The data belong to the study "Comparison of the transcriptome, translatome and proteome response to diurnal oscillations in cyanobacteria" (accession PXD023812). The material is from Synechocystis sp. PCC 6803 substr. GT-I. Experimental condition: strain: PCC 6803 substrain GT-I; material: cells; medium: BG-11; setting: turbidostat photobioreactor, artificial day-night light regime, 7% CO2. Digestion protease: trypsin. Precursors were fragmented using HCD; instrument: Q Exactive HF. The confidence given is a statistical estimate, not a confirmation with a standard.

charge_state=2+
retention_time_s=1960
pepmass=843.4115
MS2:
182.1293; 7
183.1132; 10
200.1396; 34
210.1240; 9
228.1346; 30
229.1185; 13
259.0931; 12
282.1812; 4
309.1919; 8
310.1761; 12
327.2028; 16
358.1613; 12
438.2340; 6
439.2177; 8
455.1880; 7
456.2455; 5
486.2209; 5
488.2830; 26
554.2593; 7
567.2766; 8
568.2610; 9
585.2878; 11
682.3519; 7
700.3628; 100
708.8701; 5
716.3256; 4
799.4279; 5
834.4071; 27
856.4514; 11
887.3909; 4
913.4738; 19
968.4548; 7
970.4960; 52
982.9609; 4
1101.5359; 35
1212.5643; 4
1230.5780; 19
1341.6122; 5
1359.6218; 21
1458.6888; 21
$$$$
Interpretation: QVVEEMGGGVPN(deam)GGQVK, very strong, 98%
Modified residues: deamidation on N12
Precursor mass error: -0.3 ppm
Explained intensity: 93%
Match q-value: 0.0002
Protein match: Hydrogenase subunit (hoxF, P74024)
Taxon: Synechocystis sp.
Neutral mass: 1684.808 Da
Order taken from the database: Q1-V2, P11-N12, G13-K17
Peak assignments: y(5) 488.28 | y(7) 700.36 | y(8) 799.43 | y(9) 856.45 | y(10) 913.47 | y(11) 970.50 | y(12) 1101.54 | y(13) 1230.58 | y(14) 1359.62 | y(15) 1458.69 | b(2) 228.13 | b(3) 327.20 | b(4) 456.25 | b(5) 585.29 | b(6) 716.33 | b(9) 887.39 | y(13)-H2O 1212.56 | y(14)-H2O 1341.61 | b(2)-H2O 210.12 | b(3)-H2O 309.19 | b(3)-NH3 310.18 | b(4)-H2O 438.23 | b(4)-NH3 439.22 | b(5)-H2O 567.28 | b(5)-NH3 568.26 | b(10)-H2O 968.45 | a(2) 200.14 | p-H2O 2+ 834.41 | int. VE 229.12 | int. EE 259.09 | int. VEE 358.16 | int. PN(deam)GGQ 455.19 | int. PN(deam)GGQV 554.26